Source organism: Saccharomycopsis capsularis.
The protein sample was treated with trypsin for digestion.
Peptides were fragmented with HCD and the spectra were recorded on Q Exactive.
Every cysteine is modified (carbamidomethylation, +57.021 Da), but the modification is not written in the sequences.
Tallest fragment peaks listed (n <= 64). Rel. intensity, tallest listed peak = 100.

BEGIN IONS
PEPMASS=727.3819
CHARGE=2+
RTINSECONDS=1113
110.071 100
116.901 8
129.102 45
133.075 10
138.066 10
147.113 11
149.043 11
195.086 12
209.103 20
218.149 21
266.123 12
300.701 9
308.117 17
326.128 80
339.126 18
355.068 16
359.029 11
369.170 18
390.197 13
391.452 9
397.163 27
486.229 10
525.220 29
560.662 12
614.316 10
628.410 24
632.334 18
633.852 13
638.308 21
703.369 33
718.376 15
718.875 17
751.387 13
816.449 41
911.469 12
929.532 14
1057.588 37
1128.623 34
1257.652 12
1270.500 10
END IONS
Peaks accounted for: [(147.113, "y1 +K"), (218.149, "y2 +A"), (390.197, "y4 +GD"), (632.334, "y7 +GGK"), (703.369, "y8 +A"), (816.449, "y9 +I"), (929.532, "y10 +I"), (1057.588, "y12 +GA"), (1128.623, "y13 +A"), (326.128, "b3 +MGH"), (397.163, "b4 +A"), (525.220, "b6 +GA"), (638.308, "b7 +I"), (751.387, "b8 +I"), (129.102, "y1-18"), (614.316, "y7-18"), (308.117, "b3-18"), (369.170, "a4"), (718.376, "prec-18^2"), (718.875, "prec-17^2"), (195.086, "internal GH"), (209.103, "internal HA"), (266.123, "internal GHA"), (110.071, "immonium H")]
Top candidate: MGHAGAIIAGGKGDAK
Match confidence: 99%
Chemical formula: C61H104N20O19S; Calculated monoisotopic mass: 1452.7507 Da; Intensity explained: 77%; Bonds covered: 9 of 15; From protein: Succinate--CoA ligase [ADP-forming] subunit alpha, mitochondrial (DASC09_052170, A0AAV5QTI8)